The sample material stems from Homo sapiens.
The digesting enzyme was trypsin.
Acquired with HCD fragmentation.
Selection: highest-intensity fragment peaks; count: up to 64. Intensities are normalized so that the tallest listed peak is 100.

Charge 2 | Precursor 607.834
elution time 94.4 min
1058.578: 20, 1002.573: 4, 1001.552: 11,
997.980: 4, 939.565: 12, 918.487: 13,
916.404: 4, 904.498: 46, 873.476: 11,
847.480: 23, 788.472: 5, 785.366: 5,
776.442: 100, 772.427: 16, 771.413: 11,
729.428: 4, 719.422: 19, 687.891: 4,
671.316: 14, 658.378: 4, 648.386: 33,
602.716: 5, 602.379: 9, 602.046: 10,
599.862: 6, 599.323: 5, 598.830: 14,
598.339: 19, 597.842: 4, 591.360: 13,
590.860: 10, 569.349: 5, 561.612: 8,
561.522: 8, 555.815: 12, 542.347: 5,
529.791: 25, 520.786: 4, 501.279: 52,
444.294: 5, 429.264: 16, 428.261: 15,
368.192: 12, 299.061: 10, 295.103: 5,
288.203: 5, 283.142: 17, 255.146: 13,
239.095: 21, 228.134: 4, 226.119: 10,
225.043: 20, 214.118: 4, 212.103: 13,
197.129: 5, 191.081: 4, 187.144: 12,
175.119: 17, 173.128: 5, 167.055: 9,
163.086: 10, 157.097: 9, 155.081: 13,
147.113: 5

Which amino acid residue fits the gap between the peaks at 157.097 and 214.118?
With a residue mass of 57.021, glycine (G) matches the gap of 57.021.

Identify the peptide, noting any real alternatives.
(+43.01)-LGPGAGAGFGVLR
Assignment confidence: almost certain
Alternative assignments: none found

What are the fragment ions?
155.081 is int. GP; 157.097 is b1; 175.119 is y1; 212.103 is int. GPG; 214.118 is b2; 226.119 is int. PGA; 283.142 is int. GPGA; 288.203 is y2; 368.192 is b4; 444.294 is y4; 501.279 is y11^2; 529.791 is y12^2; 591.360 is y5; 598.830 is precursor-H2O^2; 599.323 is precursor-NH3^2; 648.386 is y6; 719.422 is y7; 776.442 is y8; 847.480 is y9; 904.498 is y10; 1001.552 is y11; 1058.578 is y12

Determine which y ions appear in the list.
y1, y2, y4, y5, y6, y7, y8, y9, y10, y11 and y12.

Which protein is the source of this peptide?
PHD finger protein 23 (PHF23, Q9BUL5), residues 188 to 200.

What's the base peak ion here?
You are looking at y8 at m/z 776.442, which corresponds to the last 8 residues (GAGFGVLR), charge 1+.